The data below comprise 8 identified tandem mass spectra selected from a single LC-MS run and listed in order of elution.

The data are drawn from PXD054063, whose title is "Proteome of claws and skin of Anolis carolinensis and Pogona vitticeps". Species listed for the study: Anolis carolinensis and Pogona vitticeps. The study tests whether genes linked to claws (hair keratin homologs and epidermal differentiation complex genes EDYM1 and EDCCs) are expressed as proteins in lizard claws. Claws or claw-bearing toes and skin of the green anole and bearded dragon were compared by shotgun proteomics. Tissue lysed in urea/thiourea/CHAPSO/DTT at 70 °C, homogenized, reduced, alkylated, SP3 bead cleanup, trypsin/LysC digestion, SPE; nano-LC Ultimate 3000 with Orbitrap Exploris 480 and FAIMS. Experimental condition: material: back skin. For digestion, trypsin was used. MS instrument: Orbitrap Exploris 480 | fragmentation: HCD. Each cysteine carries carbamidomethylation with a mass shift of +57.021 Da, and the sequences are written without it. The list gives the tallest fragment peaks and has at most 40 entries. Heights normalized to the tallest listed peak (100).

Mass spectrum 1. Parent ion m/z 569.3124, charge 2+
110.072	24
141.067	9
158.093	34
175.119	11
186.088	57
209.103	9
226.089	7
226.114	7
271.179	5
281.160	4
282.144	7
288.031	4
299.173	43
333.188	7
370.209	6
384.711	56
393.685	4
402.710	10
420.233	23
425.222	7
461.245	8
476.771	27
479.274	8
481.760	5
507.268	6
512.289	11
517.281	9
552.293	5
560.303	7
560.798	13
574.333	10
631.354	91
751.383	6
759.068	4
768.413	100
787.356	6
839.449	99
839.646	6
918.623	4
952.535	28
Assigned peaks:
Imm-H	110.072
a2+	158.093
y1+	175.119
b2+	186.088
int. AH	209.103
a3+	271.179
b3-H2O+	281.160
b3-NH3+	282.144
b3+	299.173
y3+	333.188
b4+	370.209
y7++	384.711
y8++	420.233
y4+	461.245
y9++	476.771
a5+	479.274
b5+	507.268
y10++	512.289
prec-H2O++	560.303
prec-NH3++	560.798
y5+	574.333
y6+	631.354
y7-NH3+	751.383
y7+	768.413
y8+	839.449
y9+	952.535
Putative peptide: NALAHGLQSAR
Match confidence: 0.99
Calculated monoisotopic mass: 1136.6051 Da; Precursor mass error: +4.6 ppm; Precursor neutral mass: 1136.610 Da

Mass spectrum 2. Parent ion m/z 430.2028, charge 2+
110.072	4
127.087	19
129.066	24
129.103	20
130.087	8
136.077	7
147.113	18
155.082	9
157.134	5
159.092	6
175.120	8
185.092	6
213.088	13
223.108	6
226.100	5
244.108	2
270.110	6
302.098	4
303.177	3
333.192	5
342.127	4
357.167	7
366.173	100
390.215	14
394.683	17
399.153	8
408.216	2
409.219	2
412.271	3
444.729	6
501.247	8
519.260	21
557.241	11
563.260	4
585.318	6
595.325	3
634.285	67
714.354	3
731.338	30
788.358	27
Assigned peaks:
int. GP-CO	127.087
b2+	129.066
y1-H2O+	129.103
y1-NH3+	130.087
y1+	147.113
int. GP	155.082
Imm-W	159.092
int. PD-CO	185.092
int. PD	213.088
int. GW	244.108
int. GPD	270.110
int. DEG	302.098
y2+	333.192
y6-H2O++	357.167
y6++	366.173
y3+	390.215
y7++	394.683
int. GPDE	399.153
y4-H2O+	501.247
y4+	519.260
y5+	634.285
y6+	731.338
y7+	788.358
Putative peptide: AGPDEGWK
Match confidence: 0.99
Calculated monoisotopic mass: 858.3872 Da; Precursor mass error: +4.5 ppm; Source protein: Titin (TTN, A0ABM5EUM0); Precursor neutral mass: 858.391 Da

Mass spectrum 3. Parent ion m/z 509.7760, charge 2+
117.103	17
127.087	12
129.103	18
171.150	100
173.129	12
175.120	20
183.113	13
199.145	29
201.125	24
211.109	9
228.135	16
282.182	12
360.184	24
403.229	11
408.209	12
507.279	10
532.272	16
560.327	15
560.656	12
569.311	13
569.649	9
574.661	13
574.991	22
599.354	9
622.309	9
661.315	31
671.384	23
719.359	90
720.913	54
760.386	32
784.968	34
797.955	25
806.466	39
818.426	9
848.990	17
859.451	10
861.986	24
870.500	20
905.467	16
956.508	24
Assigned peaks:
y1-H2O+	129.103
a2+	173.129
b2-H2O+	183.113
b2+	201.125
b3-H2O+	282.182
y7++	360.184
y4+	408.209
y5+	507.279
y6+	622.309
y7+	719.359
y8+	818.426
y9+	905.467
Putative peptide: ISVPDVSSSK
Match confidence: 0.99
Calculated monoisotopic mass: 1017.5342 Da; Precursor mass error: +3.1 ppm; Source protein: Titin (TTN, A0ABM5EUM0); Precursor neutral mass: 1017.537 Da

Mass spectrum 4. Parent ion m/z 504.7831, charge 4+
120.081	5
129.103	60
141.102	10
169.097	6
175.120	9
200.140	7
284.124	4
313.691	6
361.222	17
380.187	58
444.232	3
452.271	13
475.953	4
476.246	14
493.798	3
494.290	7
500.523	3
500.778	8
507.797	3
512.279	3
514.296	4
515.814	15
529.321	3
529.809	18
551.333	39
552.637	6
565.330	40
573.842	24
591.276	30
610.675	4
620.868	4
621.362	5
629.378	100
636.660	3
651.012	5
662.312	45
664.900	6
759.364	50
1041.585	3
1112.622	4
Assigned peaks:
Imm-F	120.081
int. PA-CO	141.102
int. PA	169.097
y1+	175.120
int. AK	200.140
int. PAD	284.124
b5++	313.691
y3+	361.222
y7++	380.187
y8++	444.232
b12+++	452.271
b13+++	475.953
y4+	476.246
b8++	494.290
prec-NH3++++	500.523
prec-NH3++++ isotope	500.778
b14+++	514.296
b9++	529.809
b15+++	552.637
b10++	565.330
y5+	591.276
b11-NH3++	620.868
b11++	629.378
y6+	662.312
y7+	759.364
b9-NH3+	1041.585
b10-NH3+	1112.622
Putative peptide: RLAERFLTAAKPADDSVR
Match confidence: 0.99
Calculated monoisotopic mass: 2015.0912 Da; Precursor mass error: +6.0 ppm; Source protein: Collagen alpha-1(VI) chain (LOC110091157, A0A6J0VGY4); Precursor neutral mass: 2015.103 Da

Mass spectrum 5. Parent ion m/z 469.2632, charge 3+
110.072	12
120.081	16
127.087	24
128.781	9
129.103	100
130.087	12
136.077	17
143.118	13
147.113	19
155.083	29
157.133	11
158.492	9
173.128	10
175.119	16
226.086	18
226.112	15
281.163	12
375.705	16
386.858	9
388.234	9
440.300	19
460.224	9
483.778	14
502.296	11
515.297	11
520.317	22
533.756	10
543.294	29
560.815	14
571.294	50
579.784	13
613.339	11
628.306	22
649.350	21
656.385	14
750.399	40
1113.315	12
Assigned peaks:
y1-H2O+	129.103
y1-NH3+	130.087
y1+	147.113
y7++	375.705
y5-H2O+	502.296
a4+	515.297
y5+	520.317
b4+	543.294
y6+	649.350
b5+	656.385
y7+	750.399
Putative peptide: KWDLITESKTGK
Match confidence: 0.90
Calculated monoisotopic mass: 1404.7613 Da; Precursor mass error: +4.6 ppm; Source protein: Apolipoprotein A-I (LOC110089440, A0A6J0V9J0); Precursor neutral mass: 1404.768 Da

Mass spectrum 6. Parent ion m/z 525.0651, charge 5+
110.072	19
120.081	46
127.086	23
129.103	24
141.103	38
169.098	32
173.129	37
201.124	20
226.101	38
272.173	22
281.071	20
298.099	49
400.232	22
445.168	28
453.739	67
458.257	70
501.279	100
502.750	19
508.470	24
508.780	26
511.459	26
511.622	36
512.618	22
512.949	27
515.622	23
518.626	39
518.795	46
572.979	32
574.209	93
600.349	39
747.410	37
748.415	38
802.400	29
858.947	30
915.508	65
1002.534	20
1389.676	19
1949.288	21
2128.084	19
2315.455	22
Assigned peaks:
Imm-H	110.072
Imm-F	120.081
int. PA-CO	141.103
int. PA	169.098
int. SI-CO	173.129
int. SI	201.124
y2+	272.173
b2+	298.099
y3+	400.232
b3+	445.168
y8++	458.257
y4+	501.279
y15+++	572.979
b4+	574.209
y5+	600.349
y6+	747.410
y8+	915.508
Putative peptide: CHFEMSISEDRSKVPAFVTQPR
Match confidence: 0.90
Calculated monoisotopic mass: 2620.2526 Da; Precursor mass error: +13.9 ppm; Source protein: Titin (TTN, A0ABM5EUM0); Precursor neutral mass: 2620.289 Da

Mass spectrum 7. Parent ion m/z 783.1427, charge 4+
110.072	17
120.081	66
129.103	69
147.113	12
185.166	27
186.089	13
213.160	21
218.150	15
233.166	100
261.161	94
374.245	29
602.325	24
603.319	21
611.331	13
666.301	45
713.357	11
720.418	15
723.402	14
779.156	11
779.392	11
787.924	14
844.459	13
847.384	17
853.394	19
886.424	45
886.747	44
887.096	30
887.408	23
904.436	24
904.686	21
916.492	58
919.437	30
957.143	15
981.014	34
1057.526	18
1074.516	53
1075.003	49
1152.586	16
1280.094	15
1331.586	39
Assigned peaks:
Imm-H	110.072
Imm-F	120.081
y1-H2O+	129.103
y1+	147.113
int. IV-CO	185.166
int. AN	186.089
int. IV	213.160
y2+	218.150
a2+	233.166
b2+	261.161
b3+	374.245
y6+	603.319
y13++	666.301
y8+	847.384
y24+++	853.394
y25+++	886.424
y26+++	919.437
y27+++	957.143
y11+	1074.516
y13+	1331.586
Putative peptide: FLIVVTDGHPLEGYKEPCGGLEDAANEAK
Match confidence: 0.90
Calculated monoisotopic mass: 3128.5125 Da; Precursor mass error: +9.3 ppm; Source protein: Collagen alpha-1(VI) chain (LOC110091157, A0A6J0VGY4); Precursor neutral mass: 3128.542 Da

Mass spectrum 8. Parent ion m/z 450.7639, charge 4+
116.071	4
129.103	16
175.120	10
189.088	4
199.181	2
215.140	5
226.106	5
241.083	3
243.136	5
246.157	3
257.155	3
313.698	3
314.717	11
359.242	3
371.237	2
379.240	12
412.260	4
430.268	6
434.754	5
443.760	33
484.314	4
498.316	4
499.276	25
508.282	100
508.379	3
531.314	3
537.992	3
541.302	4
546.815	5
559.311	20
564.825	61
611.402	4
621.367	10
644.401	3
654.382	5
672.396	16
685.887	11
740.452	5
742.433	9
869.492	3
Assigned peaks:
y1+	175.120
b2+	189.088
int. IE-CO	215.140
int. IE	243.136
y2+	246.157
y5++	314.717
y3+	359.242
y6++	379.240
b4-H2O+	412.260
b4+	430.268
y7-H2O++	434.754
y7++	443.760
int. KIEL	484.314
y4-NH3+	498.316
y8-H2O++	499.276
y8++	508.282
a5+	531.314
y13+++	537.992
b5-H2O+	541.302
b5+	559.311
y9++	564.825
y5-NH3+	611.402
y10++	621.367
a6+	644.401
b6-H2O+	654.382
b6+	672.396
y11++	685.887
y6-NH3+	740.452
y12++	742.433
y7-NH3+	869.492
Putative peptide: STKIELLEEELRLAR
Match confidence: 0.99
Calculated monoisotopic mass: 1799.0153 Da; Precursor mass error: +6.2 ppm; Precursor neutral mass: 1799.026 Da